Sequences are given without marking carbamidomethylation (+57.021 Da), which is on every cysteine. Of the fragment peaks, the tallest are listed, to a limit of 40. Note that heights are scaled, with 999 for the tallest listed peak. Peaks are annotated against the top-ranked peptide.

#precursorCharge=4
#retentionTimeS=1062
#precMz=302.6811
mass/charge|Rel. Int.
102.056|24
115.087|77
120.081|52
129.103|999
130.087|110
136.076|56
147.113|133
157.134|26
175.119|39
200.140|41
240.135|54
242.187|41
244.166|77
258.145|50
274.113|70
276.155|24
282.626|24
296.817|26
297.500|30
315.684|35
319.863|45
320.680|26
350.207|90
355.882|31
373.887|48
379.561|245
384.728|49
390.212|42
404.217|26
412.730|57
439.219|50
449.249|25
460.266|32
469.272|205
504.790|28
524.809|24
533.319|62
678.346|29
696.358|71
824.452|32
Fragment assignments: 147.11 is y1, 276.16 is y2, 439.22 is y3, 696.36 is y5, 824.45 is y6, 412.73 is y6++, 469.27 is y7++, 533.32 is y8++, 355.88 is y8+++, 379.56 is y9+++, 129.10 is y1-H2O, 130.09 is y1-NH3, 258.15 is y2-H2O, 678.35 is y5-H2O, 404.22 is y6-NH3++, 460.27 is y7-H2O++, 524.81 is y8-NH3++, 115.09 is a2, 200.14 is internal AK, 242.19 is internal KL, 102.06 is imm(E), 136.08 is imm(Y)
Suggested sequence: AAKLKEKYEK (99%)
Elemental formula: C55H94N14O16 | Calculated mass: 1206.6972 Da | Explained intensity: 75% | Backbone bonds with an ion: 8 of 9 | Precursor neutral mass: 1206.695 Da

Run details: This one is from Homo sapiens. Sample details: strain: K562; material: cytoplasmic fraction; extract: total protein; method: nanoLC-MS/MS Q Exactive Plus, data-dependent. Protease used: trypsin. Acquired with HCD fragmentation.